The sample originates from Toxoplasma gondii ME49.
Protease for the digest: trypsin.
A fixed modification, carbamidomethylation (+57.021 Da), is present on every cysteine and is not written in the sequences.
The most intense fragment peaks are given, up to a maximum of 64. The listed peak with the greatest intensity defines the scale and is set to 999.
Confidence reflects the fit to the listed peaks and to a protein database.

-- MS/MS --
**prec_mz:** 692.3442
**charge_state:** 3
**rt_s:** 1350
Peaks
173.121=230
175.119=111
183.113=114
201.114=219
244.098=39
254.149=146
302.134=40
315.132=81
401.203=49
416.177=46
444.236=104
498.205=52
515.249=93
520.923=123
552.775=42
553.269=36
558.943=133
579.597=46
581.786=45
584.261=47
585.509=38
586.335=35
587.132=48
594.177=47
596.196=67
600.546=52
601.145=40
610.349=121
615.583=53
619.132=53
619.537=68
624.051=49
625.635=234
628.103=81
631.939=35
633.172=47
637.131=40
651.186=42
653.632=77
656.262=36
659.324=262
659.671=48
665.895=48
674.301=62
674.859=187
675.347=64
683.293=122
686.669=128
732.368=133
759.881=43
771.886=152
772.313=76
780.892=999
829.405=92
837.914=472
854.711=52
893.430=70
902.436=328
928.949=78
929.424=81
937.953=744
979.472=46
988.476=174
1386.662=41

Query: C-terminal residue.
Arginine (R).

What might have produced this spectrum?
VTAENPDEGFKPTSGRVDR
Confidence: 99%

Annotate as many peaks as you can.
{"y1+": 175.12, "y8++": 444.24, "y13++": 732.37, "y14++": 780.89, "y15++": 837.91, "y16++": 902.44, "y17++": 937.95, "y17+++": 625.64, "y18++": 988.48, "y18+++": 659.32, "b4+": 401.20, "b5+": 515.25, "b13+": 1386.66, "y14-H2O++": 771.89, "y15-NH3++": 829.41, "y17-H2O++": 928.95, "y18-H2O++": 979.47, "b2-H2O+": 183.11, "b3-H2O+": 254.15, "precursor-NH3+++": 686.67, "internal TAE": 302.13, "internal AEN": 315.13, "internal TAEN": 416.18}